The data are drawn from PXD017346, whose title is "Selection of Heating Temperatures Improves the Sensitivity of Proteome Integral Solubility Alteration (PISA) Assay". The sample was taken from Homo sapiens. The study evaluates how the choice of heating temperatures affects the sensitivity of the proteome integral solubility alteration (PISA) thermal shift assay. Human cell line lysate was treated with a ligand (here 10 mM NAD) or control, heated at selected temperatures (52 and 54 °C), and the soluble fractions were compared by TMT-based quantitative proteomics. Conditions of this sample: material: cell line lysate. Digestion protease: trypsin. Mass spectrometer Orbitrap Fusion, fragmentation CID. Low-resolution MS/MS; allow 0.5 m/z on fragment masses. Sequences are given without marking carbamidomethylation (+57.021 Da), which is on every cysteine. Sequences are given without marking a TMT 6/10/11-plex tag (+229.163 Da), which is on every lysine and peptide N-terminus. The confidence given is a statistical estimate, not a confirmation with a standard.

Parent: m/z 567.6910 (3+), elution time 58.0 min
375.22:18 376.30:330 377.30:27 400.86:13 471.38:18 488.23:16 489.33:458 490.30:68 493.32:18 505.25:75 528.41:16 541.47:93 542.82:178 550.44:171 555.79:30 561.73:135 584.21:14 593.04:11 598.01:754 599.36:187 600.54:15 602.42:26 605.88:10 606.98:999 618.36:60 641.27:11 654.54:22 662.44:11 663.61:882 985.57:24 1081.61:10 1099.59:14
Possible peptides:
#1 LFQPWPTLLK (65%)
Assigned peaks: y1 376.30, y1+i 377.30, y2 489.33, b7-18^2 541.47, y7^2 542.82, b7^2 550.44, parent-18^3 561.73, b8-18^2 598.01, y3 602.42, b8^2 606.98, b3 618.36, b9-18^2 654.54, b9^2 663.61, b7 1099.59